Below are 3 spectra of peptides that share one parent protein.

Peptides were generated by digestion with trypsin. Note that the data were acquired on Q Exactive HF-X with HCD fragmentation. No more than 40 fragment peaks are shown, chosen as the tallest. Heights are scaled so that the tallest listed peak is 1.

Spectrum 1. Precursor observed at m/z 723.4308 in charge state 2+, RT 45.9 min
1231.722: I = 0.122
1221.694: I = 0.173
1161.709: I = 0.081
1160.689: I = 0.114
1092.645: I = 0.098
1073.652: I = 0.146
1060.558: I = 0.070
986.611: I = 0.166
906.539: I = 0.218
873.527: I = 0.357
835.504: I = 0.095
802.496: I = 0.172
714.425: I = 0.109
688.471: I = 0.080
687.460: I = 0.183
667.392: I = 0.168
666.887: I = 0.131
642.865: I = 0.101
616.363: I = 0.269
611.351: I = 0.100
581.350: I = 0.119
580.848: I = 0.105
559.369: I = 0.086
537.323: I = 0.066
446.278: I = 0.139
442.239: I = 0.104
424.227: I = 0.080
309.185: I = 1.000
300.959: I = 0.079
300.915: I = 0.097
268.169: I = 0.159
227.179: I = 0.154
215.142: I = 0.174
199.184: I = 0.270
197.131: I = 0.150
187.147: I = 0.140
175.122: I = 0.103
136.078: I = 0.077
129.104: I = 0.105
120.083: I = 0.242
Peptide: LTASSIADKIGITR (confidence 99%)
Peak identities: y1 = 175.122, a2 = 187.147, b2-18 = 197.131, b2 = 215.142, b3-18 = 268.169, b5-18 = 442.239, y4 = 446.278, y10^2 = 537.323, y5 = 559.369, y11^2 = 580.848, y11^2 M+1 = 581.350, y12^2 = 616.363, y13^2 = 666.887, y13^2 M+1 = 667.392, y6 = 687.460, precursor-18^2 = 714.425, y7 = 802.496, y8 = 873.527, y9 = 986.611, y10 = 1073.652, y11 = 1160.689, y12 = 1231.722

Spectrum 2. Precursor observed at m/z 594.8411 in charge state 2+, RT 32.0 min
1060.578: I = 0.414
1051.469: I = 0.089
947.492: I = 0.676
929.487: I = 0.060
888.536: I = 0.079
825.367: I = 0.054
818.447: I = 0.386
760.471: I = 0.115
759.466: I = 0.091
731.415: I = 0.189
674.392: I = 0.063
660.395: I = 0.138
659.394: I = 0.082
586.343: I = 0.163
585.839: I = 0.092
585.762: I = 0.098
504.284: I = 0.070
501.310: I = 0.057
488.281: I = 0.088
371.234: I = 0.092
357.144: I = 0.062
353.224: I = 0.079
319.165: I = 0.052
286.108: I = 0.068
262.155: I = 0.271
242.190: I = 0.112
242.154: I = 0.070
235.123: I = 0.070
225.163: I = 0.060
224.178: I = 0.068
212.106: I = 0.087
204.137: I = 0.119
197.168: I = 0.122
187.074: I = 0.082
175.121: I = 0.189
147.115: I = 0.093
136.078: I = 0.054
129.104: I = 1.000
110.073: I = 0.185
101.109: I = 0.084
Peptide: KLESGGIIESR (confidence 99%)
Peak identities: a1 = 101.109, y1 = 175.121, b2-18 = 224.178, b2-17 = 225.163, b2 = 242.190, y2 = 262.155, b3-18 = 353.224, b3 = 371.234, y4 = 504.284, precursor-18^2 = 585.839, y6 = 674.392, y7 = 731.415, y8 = 818.447, y9-18 = 929.487, y9 = 947.492, y10 = 1060.578

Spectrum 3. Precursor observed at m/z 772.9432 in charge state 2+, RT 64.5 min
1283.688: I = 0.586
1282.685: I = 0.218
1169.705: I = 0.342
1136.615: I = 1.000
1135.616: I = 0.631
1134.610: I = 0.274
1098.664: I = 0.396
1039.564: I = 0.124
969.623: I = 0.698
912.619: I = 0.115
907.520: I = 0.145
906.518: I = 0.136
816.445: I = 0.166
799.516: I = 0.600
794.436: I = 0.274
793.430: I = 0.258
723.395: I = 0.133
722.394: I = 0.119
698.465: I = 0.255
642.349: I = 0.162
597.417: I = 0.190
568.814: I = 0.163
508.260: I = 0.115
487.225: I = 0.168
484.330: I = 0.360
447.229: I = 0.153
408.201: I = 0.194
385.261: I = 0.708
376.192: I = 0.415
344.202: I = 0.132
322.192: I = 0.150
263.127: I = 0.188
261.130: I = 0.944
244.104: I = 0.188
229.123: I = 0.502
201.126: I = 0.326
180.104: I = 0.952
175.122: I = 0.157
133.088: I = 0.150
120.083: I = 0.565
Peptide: DLFAEGLTTIVPIR (confidence 90%)
Peak identities: immonium F = 120.083, y1 = 175.122, a2 = 201.126, b2 = 229.123, b3 = 376.192, y3 = 385.261, b4 = 447.229, y4 = 484.330, y5 = 597.417, y6 = 698.465, y7 = 799.516, y9 = 969.623, y10 = 1098.664, y11 = 1169.705
Apparently also in the isolation window: IM(+15.99)FPMIATLGEFR [z=2] - b2 = 261.130, y2 = 322.192, b3 = 408.201, y4 = 508.260, y6 = 722.394, y7 = 793.430, y8 = 906.518, y10 = 1134.610

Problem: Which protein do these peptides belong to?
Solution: Global transcriptional regulator CodY (codY, A0A2R8A0Y0, Carnobacterium divergens).

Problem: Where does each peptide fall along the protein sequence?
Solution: DLFAEGLTTIVPIR (110-123), LTASSIADKIGITR (207-220), KLESGGIIESR (229-239).

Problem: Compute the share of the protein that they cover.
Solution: A total of 39 of 265 residues (15%).